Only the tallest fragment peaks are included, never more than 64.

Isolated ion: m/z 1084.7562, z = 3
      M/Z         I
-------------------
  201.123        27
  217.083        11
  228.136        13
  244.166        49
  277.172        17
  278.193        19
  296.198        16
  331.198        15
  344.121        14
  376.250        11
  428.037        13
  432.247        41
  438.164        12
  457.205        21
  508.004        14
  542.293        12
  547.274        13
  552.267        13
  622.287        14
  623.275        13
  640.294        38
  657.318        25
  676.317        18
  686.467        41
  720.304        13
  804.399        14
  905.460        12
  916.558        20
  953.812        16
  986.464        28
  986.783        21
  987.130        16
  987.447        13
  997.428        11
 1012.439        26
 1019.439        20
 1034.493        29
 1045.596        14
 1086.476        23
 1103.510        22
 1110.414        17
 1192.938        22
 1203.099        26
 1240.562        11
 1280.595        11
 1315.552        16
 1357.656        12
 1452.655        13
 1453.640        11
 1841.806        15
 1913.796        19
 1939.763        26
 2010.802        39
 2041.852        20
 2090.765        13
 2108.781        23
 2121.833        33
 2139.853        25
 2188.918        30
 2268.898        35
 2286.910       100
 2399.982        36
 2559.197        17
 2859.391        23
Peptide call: LSLNNDIFEANS(ph)DS(ph)DQQS(ph)ETKEDTSPK [0.75]
Fragment ions:
m/z 244.166: y2
m/z 432.247: y4
m/z 640.294: b6-NH3
m/z 1034.493: y9
m/z 201.123: b2
m/z 657.318: b6
m/z 2108.781: y18-H3PO4
m/z 1192.938: y20-H3PO4^2+
m/z 1103.510: y10-H3PO4
m/z 457.205: LNND internal
m/z 676.317: y6
m/z 296.198: b3-H2O
m/z 331.198: y3
m/z 804.399: y7
m/z 344.121: NND internal
m/z 552.267: y10-H3PO4^2+
m/z 547.274: y5
m/z 720.304: y12-H2O^2+
m/z 542.293: b5
m/z 905.460: y8

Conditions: Sample origin: Homo sapiens. Proteolysis: trypsin. MS/MS acquired on Q Exactive HF-X. Peaks come from MaxQuant's processed lists, in which most multiply charged fragments are given as 1+.